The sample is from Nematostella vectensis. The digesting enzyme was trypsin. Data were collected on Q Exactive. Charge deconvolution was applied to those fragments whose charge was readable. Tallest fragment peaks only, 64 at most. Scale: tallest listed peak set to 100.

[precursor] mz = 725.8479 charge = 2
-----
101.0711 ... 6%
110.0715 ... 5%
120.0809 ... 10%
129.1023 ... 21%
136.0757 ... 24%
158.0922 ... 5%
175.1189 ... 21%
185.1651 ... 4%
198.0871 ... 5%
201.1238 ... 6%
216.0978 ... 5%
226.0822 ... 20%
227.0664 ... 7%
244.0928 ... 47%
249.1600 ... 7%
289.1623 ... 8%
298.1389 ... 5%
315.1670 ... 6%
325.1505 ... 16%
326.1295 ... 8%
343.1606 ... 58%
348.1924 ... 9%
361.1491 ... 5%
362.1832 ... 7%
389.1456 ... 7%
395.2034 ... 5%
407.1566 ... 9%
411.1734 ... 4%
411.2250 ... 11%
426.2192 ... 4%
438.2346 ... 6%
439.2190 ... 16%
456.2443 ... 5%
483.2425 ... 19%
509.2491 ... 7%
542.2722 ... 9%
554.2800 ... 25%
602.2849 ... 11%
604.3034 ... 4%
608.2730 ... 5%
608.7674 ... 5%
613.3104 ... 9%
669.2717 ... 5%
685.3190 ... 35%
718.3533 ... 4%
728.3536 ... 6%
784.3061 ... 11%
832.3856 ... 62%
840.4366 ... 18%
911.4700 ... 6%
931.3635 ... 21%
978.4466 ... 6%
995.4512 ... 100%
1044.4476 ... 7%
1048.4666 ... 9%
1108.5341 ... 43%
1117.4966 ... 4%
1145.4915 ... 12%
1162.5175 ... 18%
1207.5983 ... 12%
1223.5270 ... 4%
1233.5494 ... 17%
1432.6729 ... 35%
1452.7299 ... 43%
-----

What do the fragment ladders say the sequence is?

The precursor is at m/z 725.8479, its charge is 2+, and its neutral mass is 1449.681 Da.

y ions read from the C-terminal end; the starting point is water plus a proton (19.018):
y1 175.1189: +156.1011 = R
y2 289.1623: +114.0434 = N
y3 426.2192: +137.0569 = H
y4 483.2425: +57.0233 = G
y5 554.2800: +71.0375 = A
y6 685.3190: +131.0390 = M
y7 832.3856: +147.0666 = F
y8 995.4512: +163.0656 = Y
y9 1108.5341: +113.0829 = L/I
y10 1207.5983: +99.0642 = V
End of the y ladder to MH+: 243.09 = a gap consistent with D + Q, or E + N, or G + W

For the b series, read from the N-terminus and start from a proton (1.007):
b2 244.0928: +243.0855 = a gap consistent with D + Q, or E + N, or G + W
b3 343.1606: +99.0678 = V
b4 456.2443: +113.0837 = L/I

Sequence with mass gaps: <gap 243.0855>VLYFMAGHNR. L = Leu or Ile.

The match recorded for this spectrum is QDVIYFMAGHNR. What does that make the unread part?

- QD: calculated 243.086, observed 243.0855
Its calculated mass is 1449.682 Da, and the precursor gives 1449.681.

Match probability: 0.99
Peak assignments: 175.12 y1, 289.16 y2, 426.22 y3, 483.24 y4, 554.28 y5, 685.32 y6, 832.39 y7, 995.45 y8, 1108.53 y9, 1207.60 y10, 604.30 y10²⁺, 244.09 b2, 343.16 b3, 456.24 b4, 158.09 y1-NH3, 226.08 b2-H2O, 227.07 b2-NH3, 325.15 b3-H2O, 326.13 b3-NH3, 438.23 b4-H2O, 439.22 b4-NH3, 602.28 b5-NH3, 101.07 a1, 216.10 a2, 315.17 a3, 110.07 imm H, 120.08 imm F, 136.08 imm Y